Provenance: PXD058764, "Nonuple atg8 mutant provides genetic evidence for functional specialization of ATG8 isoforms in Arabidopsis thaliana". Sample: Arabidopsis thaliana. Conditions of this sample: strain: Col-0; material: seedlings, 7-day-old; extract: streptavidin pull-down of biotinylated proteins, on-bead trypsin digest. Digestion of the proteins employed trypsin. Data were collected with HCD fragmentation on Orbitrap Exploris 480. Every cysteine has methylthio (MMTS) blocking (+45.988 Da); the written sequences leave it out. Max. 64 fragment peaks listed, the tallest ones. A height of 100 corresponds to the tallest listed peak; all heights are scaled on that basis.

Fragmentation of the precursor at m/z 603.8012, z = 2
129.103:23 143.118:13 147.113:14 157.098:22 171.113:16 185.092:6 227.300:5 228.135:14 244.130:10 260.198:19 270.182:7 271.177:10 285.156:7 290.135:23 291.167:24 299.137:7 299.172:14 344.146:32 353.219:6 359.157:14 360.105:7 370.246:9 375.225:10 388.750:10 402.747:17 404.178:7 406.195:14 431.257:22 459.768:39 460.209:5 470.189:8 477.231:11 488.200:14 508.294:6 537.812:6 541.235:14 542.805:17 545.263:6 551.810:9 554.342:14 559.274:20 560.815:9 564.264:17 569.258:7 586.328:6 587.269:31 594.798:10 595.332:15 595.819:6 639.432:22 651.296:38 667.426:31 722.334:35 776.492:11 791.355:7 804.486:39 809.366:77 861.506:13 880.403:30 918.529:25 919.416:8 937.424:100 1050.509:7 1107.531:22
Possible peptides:
1. VGLGASASSADSGK: 99%
Mods: none
Calculated monoisotopic mass: 1205.5888 Da
Intensity explained: 48%
Bond coverage: 12 of 13
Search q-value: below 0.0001
Measured neutral mass: 1205.588 Da
Assignments: y1 = 147.11 | y3 = 291.17 | y4 = 406.20 | y5 = 477.23 | y6 = 564.26 | y7 = 651.30 | y8 = 722.33 | y9 = 809.37 | y10 = 880.40 | y11 = 937.42 | y12 = 1050.51 | y13 = 1107.53 | b2 = 157.10 | b3 = 270.18 | y5-NH3 = 460.21 | y9-H2O = 791.36 | y11-H2O = 919.42 | y13-H2O++ = 545.26 | a2 = 129.10 | p-H2O++ = 594.80 | int(GL-CO) = 143.12 | int(GL) = 171.11 | int(GLG) = 228.14 | int(GLGA) = 299.17